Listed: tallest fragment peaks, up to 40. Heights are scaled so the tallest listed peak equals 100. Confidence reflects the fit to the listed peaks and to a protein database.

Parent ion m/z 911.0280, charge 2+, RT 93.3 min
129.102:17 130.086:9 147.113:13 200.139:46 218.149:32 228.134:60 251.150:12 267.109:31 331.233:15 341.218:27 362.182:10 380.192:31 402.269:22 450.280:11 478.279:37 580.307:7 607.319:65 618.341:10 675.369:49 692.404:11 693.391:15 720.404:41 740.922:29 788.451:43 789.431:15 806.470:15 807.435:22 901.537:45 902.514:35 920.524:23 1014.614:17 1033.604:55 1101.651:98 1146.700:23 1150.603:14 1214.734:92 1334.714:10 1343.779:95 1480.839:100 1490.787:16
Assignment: NLIHEISLLLGSEALAK
Confidence: 0.99
Formula: C82H141N21O25
Calculated monoisotopic mass: 1820.0407 Da
Error: +0.4 ppm
Bonds covered: 14 of 16
Order not fixed by the main ion series: N1-L2, S12-E13
Peak labels: 129.102 [y1-H2O] | 130.086 [y1-NH3] | 147.113 [y1] | 200.139 [a2] | 218.149 [y2] | 228.134 [b2] | 251.150 [IH internal] | 267.109 [HE internal] | 331.233 [y3] | 341.218 [b3] | 362.182 [IHE-H2O internal] | 380.192 [IHE internal] | 402.269 [y4] | 450.280 [a4] | 478.279 [b4] | 607.319 [b5] | 618.341 [y6] | 675.369 [y7] | 692.404 [a6] | 720.404 [b6] | 740.922 [y14(2+)] | 788.451 [y8] | 789.431 [b7-H2O] | 807.435 [b7] | 901.537 [y9] | 902.514 [p-NH3(2+)] | 920.524 [b8] | 1014.614 [y10] | 1033.604 [b9] | 1101.651 [y11] | 1214.734 [y12] | 1343.779 [y13] | 1480.839 [y14]

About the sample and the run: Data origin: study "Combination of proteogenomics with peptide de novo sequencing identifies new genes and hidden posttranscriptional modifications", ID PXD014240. Species: Sordaria macrospora. Sample details: strain: R19027 (wild type); genotype: wild type; genome: PRJNA391581; material: mycelium; time: 7 days; medium: BMM liquid medium; method: trypsin digestion, pH 8. Digestion of the proteins employed trypsin.